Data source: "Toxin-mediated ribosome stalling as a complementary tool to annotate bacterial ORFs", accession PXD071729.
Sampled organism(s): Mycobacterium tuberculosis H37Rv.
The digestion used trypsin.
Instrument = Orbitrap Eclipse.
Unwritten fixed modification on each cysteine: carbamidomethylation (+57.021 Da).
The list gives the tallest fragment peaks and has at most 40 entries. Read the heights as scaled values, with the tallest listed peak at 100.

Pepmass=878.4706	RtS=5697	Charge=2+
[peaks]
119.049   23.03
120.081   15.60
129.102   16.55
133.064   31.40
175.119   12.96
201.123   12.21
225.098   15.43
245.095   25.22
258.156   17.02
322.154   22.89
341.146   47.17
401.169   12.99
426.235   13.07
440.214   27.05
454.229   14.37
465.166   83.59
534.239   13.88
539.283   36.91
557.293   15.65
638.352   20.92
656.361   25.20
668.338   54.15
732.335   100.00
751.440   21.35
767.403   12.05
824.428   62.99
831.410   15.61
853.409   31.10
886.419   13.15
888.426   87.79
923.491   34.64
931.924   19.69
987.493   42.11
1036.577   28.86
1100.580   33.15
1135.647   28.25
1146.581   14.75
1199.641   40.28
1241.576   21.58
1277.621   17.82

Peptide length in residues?
It has 17 residues.

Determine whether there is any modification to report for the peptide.
Yes, as follows: oxidation on M16.

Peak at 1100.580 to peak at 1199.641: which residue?
The spacing of 99.061 matches valine (V), whose residue mass is 99.068.

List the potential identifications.
#1 DLAGTVVLVGVPTPDM(ox)R: very high, 99%

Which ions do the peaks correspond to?
175.119: y1; 201.123: a2; 258.156: y2-CH4SO; 322.154: y2; 440.214: b5-H2O; 534.239: y4; 539.283: b6-H2O; 557.293: b6; 638.352: b7-H2O; 656.361: b7; 668.338: y6-CH4SO; 732.335: y6; 751.440: b8-H2O; 767.403: y7-CH4SO; 824.428: y8-CH4SO; 831.410: y7; 888.426: y8; 923.491: y9-CH4SO; 987.493: y9; 1036.577: y10-CH4SO; 1100.580: y10; 1135.647: y11-CH4SO; 1199.641: y11